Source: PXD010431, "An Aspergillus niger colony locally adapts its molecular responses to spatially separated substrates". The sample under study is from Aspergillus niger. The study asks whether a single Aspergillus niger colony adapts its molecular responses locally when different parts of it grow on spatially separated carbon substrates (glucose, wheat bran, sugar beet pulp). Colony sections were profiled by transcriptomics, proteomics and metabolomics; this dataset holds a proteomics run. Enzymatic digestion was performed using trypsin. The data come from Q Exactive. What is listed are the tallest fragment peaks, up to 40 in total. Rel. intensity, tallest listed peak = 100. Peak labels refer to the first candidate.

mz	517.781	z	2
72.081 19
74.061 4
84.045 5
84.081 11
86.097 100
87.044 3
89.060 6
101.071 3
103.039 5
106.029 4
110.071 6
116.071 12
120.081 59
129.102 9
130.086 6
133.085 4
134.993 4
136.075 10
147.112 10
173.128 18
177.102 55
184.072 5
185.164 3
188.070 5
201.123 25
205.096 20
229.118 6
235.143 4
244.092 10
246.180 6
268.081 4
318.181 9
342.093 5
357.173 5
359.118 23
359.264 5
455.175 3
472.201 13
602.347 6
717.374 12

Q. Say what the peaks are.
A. {"147.112": "y1 +K", "246.180": "y2 +V", "359.264": "y3 +L", "602.347": "y5 +QD", "717.374": "y6 +D", "205.096": "b2 +GF", "318.181": "b3 +I", "129.102": "y1-H2O", "130.086": "y1-NH3", "177.102": "a2", "201.123": "ID-CO internal", "229.118": "ID internal", "244.092": "DQ internal", "357.173": "IDQ internal", "359.118": "DQD internal", "472.201": "IDQD internal", "72.081": "imm. V", "84.045": "imm. Q-NH3", "84.081": "imm. K-NH3", "86.097": "imm. L/I", "101.071": "imm. Q", "120.081": "imm. F"}

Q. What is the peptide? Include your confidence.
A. GFIDQDLVK (0.99)